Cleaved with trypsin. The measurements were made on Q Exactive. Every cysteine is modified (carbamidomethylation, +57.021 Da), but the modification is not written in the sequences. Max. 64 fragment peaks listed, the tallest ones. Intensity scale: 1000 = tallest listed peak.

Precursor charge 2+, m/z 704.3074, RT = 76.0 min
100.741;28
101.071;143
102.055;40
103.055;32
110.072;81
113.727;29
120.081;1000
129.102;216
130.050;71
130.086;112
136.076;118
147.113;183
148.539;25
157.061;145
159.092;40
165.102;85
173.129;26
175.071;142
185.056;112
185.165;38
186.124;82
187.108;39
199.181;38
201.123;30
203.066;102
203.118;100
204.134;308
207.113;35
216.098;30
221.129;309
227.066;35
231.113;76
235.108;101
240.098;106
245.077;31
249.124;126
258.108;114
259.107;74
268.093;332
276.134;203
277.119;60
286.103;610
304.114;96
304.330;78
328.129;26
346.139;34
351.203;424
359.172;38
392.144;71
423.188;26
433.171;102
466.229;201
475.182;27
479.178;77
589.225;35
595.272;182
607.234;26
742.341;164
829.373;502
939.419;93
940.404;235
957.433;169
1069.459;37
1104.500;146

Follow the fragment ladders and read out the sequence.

The 2+ precursor ion, m/z 704.3074, has neutral mass 1406.600 Da.

Take water plus a proton (19.018) as the start and read the y series from the C-terminus:
y1 147.113: +128.095 = K
y2 204.134: +57.021 = G
y3 351.203: +147.069 = F
y4 466.229: +115.026 = D
y5 595.272: +129.043 = E
y6 742.341: +147.069 = F
y7 829.373: +87.032 = S
y8 957.433: +128.060 = Q
y9 1104.500: +147.067 = F
Between the last y ion and the whole peptide (MH+): 303.11 = an unresolved gap

The b series goes from the N-terminus, and its starting value is a proton (1.007):
b2 203.066: +202.059 = maybe A + M, or D + S; order not shown
b3 304.114: +101.048 = T

Reading, N- to C-terminus: (202.059 Da)TFQSFEDFGK (unresolved stretches are given as masses).

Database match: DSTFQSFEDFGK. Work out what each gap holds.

DS weighs 202.059, for the gap of 202.059.
Total: 1406.599 Da calculated, 1406.600 Da from the precursor.

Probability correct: 99%
Explained peaks: [(101.071, "imm. Q"), (102.055, "imm. E"), (120.081, "imm. F"), (129.102, "y1-18"), (130.086, "y1-17"), (147.113, "y1"), (175.071, "a2"), (185.056, "b2-18"), (186.124, "y2-18"), (187.108, "y2-17"), (203.066, "b2"), (204.134, "y2"), (207.113, "int(SF-28)"), (216.098, "int(QS)"), (221.129, "int(TF-28)"), (227.066, "int(ED-18)"), (231.113, "int(TF-18)"), (235.108, "int(SF)"), (245.077, "int(ED)"), (249.124, "int(TF)"), (259.107, "int(FE-18)"), (276.134, "int(FQ)"), (277.119, "int(FE)"), (286.103, "b3-18"), (304.114, "b3"), (351.203, "y3"), (392.144, "int(FED)"), (433.171, "b4-18"), (466.229, "y4"), (479.178, "int(SFED)"), (595.272, "y5"), (742.341, "y6"), (829.373, "y7"), (939.419, "y8-18"), (940.404, "y8-17"), (957.433, "y8"), (1104.500, "y9")]